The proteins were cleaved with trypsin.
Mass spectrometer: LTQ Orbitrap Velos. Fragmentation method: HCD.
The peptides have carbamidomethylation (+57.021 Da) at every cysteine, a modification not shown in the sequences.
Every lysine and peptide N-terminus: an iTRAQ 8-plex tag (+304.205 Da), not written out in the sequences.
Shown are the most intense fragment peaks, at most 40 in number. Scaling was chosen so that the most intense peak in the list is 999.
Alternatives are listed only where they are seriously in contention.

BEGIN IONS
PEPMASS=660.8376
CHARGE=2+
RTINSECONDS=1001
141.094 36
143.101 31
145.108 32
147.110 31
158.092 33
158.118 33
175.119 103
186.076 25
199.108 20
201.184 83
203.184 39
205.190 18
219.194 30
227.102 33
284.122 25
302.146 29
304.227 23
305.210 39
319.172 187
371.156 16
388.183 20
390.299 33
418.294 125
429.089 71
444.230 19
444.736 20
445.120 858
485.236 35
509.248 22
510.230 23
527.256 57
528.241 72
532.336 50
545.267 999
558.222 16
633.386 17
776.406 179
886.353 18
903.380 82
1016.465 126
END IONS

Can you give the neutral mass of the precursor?
1319.661 Da, obtained as 2 × (m/z − 1.00728).

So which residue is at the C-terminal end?
Arginine (R).

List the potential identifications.
INEDPEGSR 99%

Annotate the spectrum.
175.119 y1; 319.172 y3; 545.267 y5; 903.380 y8; 418.294 b1; 532.336 b2; 776.406 b4; 158.092 y1-NH3; 302.146 y3-NH3; 527.256 y5-H2O; 528.241 y5-NH3; 886.353 y8-NH3; 390.299 a1; 633.386 a3; 199.108 internal PE-CO; 227.102 internal PE; 284.122 internal PEG; 371.156 internal PEGS; 305.210 tag ion

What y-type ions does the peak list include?
y1, y3, y5 and y8.

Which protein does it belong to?
Similar to chromosome 6 open reading frame 130; hypothetical 9.7 kDa protein dJ34B21.3 (Predicted), isoform CRA_b (RGD1308299_predicted, A6JIE6, Rattus norvegicus), residues 5 to 13; number of other genes with the same peptide: 1.

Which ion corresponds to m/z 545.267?
At m/z 545.267 the ion is y5, which denotes the last 5 residues (PEGSR), charge 1+.

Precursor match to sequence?
Theoretical m/z 660.8385; mass error -1.3 ppm.